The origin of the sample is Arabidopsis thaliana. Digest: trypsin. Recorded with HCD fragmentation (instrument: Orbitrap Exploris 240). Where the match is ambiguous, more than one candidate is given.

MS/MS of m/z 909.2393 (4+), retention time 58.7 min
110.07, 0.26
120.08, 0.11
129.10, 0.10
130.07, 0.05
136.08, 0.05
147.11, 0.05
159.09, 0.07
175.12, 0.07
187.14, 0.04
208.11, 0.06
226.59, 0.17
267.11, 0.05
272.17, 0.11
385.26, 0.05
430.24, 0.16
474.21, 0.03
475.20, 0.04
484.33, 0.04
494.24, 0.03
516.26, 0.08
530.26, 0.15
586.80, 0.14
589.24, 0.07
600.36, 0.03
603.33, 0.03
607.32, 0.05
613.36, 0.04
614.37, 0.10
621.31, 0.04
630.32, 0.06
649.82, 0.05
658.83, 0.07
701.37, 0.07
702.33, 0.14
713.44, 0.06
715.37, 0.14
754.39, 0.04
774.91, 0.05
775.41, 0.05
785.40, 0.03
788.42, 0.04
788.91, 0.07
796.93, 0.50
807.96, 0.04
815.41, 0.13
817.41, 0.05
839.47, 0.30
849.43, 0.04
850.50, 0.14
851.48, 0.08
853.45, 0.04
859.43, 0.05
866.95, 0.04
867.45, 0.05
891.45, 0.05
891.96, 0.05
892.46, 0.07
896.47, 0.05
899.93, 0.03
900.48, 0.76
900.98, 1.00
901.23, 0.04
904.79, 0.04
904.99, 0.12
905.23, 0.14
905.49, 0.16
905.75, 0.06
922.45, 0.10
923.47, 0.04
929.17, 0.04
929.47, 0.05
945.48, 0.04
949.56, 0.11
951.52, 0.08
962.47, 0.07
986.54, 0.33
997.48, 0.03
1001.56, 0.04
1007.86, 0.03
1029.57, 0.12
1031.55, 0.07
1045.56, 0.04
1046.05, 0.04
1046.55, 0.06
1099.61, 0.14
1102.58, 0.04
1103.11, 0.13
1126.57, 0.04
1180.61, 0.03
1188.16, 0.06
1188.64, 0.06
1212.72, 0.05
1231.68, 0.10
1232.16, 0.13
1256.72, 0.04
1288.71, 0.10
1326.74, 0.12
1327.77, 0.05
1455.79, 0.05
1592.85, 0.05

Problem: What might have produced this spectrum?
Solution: NAESRLNHHLSGLFGVSSLAWTGHLVHVAIPASR
Conf.: 99%

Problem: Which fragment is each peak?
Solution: [(110.07, "immonium H"), (430.24, "y4"), (530.26, "b9^2+"), (586.80, "b10^2+"), (850.50, "y8"), (715.37, "b13^2+"), (1103.11, "y21^2+"), (1029.57, "y20^2+"), (904.99, "parent-17^4+"), (272.17, "y5^2+"), (120.08, "immonium F"), (949.56, "y9"), (922.45, "b8"), (1231.68, "y24^2+"), (614.37, "y6"), (951.52, "y18^2+"), (159.09, "immonium W"), (658.83, "b12^2+"), (788.91, "b14^2+"), (175.12, "y1"), (713.44, "y7"), (1046.55, "b20^2+ iso1"), (630.32, "b11^2+"), (1188.16, "y23^2+"), (867.45, "b16^2+ iso1"), (607.32, "b17^3+"), (649.82, "b12-18^2+"), (817.41, "b15^2+"), (1256.72, "y12"), (945.48, "b18-17^2+"), (1046.05, "b20^2+"), (807.96, "y15^2+"), (866.95, "b16^2+"), (621.31, "b11-18^2+"), (785.40, "b7"), (600.36, "y11^2+"), (1180.61, "b22-18^2+")]

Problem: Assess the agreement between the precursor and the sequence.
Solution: m/z (calc) = 909.2342; error = +5.6 ppm.

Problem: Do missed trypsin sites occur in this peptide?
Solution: 1, on the C-terminal side of R5.